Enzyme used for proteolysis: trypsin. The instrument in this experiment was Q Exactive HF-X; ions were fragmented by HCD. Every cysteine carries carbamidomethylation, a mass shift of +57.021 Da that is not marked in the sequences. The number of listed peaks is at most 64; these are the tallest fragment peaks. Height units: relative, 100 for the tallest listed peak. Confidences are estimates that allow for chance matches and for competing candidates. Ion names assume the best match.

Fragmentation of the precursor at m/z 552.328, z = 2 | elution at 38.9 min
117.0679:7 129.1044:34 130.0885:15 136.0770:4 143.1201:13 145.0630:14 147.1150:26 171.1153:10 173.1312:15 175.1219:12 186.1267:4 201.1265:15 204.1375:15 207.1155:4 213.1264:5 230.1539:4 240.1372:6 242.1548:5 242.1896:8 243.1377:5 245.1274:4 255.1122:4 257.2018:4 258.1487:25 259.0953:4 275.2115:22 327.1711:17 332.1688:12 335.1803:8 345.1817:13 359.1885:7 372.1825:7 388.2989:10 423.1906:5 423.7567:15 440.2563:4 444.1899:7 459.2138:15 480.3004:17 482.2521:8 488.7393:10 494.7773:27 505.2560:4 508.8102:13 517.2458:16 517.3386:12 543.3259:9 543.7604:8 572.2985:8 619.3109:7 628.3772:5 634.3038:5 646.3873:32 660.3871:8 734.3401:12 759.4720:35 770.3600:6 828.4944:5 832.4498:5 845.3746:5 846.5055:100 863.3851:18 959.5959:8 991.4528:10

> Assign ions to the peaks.
117.0679 [a2], 129.1044 [y1-H2O], 130.0885 [y1-NH3], 143.1201 [int(GL-CO)], 145.0630 [b2], 147.1150 [y1], 171.1153 [int(GL)], 173.1312 [int(LS-CO)], 201.1265 [int(LS)], 230.1539 [a3], 240.1372 [b3-H2O], 242.1896 [int(IK)], 243.1377 [int(LE)], 257.2018 [y2-H2O], 258.1487 [b3], 259.0953 [int(EE)], 275.2115 [y2], 327.1711 [b4-H2O], 345.1817 [b4], 372.1825 [int(LEE)], 388.2989 [y3], 423.7567 [y7²⁺], 440.2563 [b5-H2O], 459.2138 [int(SLEE)], 480.3004 [y8²⁺], 508.8102 [y9²⁺], 517.3386 [y4], 543.3259 [prec-H2O²⁺], 628.3772 [y5-H2O], 646.3873 [y5], 759.4720 [y6], 828.4944 [y7-H2O], 846.5055 [y7], 959.5959 [y8]

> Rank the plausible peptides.
SGLSLEEIKK (99%)

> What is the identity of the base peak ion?
It is y7 at m/z 846.5055: the last 7 residues (SLEEIKK), charge 1+.

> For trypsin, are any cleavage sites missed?
The enzyme failed to cut after K9, giving a count of 1.